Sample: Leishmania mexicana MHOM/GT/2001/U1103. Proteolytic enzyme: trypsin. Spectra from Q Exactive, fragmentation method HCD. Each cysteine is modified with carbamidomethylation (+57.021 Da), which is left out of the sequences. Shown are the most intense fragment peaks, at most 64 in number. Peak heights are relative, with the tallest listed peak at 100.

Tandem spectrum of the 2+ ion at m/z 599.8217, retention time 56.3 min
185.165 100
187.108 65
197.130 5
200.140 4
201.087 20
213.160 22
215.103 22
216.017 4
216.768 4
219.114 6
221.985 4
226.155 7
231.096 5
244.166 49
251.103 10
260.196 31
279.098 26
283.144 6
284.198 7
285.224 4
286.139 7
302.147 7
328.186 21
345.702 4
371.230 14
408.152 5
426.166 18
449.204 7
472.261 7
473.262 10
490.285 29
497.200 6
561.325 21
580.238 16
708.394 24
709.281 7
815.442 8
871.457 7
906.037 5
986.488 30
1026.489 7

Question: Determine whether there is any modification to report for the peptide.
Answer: Negative.

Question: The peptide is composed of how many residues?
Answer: 10 amino acid residues.

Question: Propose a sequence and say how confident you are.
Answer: LVDYFATELK
Reliability: very strong
Other possibilities: nothing close

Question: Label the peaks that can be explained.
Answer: y2 = 260.20 | y4 = 490.29 | y5 = 561.33 | y6 = 708.39 | y7 = 871.46 | y8 = 986.49 | b2 = 213.16 | b3 = 328.19 | y3-H2O = 371.23 | y4-NH3 = 473.26 | a2 = 185.17 | internal VD-CO = 187.11 | internal VD = 215.10 | internal FA = 219.11 | internal TE = 231.10 | internal DY-CO = 251.10 | internal DY = 279.10 | internal DYF = 426.17 | internal FATE = 449.20 | internal DYFA = 497.20

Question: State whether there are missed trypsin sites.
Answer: No.